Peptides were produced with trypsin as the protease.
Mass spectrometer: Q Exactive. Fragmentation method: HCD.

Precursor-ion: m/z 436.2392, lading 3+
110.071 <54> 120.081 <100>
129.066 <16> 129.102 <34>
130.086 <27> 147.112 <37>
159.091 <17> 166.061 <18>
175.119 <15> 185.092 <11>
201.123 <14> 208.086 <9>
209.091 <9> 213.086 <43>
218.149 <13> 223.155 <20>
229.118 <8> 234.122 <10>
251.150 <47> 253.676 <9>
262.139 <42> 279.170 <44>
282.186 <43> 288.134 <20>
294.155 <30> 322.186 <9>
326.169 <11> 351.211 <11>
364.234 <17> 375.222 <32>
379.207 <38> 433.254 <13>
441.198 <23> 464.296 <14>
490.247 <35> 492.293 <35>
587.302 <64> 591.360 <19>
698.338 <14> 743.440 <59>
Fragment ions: 147.11 (y1 +K) | 262.14 (y2 +D) | 375.22 (y3 +L) | 490.25 (y4 +D) | 587.30 (y5 +P) | 294.16 (y5 2+) | 129.07 (b2 +GA) | 379.21 (b4 +IH) | 492.29 (b5 +I) | 591.36 (b6 +V) | 129.10 (y1-H2O) | 130.09 (y1-NH3) | 698.34 (y6-H2O) | 351.21 (a4) | 464.30 (a5) | 185.09 (PD-CO internal) | 201.12 (VE-CO internal) | 213.09 (PD internal) | 223.16 (IH-CO internal) | 229.12 (VE internal) | 251.15 (IH internal) | 322.19 (AIH internal) | 326.17 (VEP internal) | 364.23 (IHI internal) | 441.20 (VEPD internal) | 110.07 (imm(H))
Candidate sequences:
1. GAIHIVEPDLDK [very strong, 99%]
Mods: none
Elemental formula: C58H95N15O19
Calculated mass: 1305.6929 Da
Error: +2.2 ppm
Share of listed intensity explained: 65%
Bonds covered: 9 of 11
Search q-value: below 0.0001
Precursor neutral mass: 1305.696 Da
Residues whose order the peaks leave open: G1-A2, I3-H4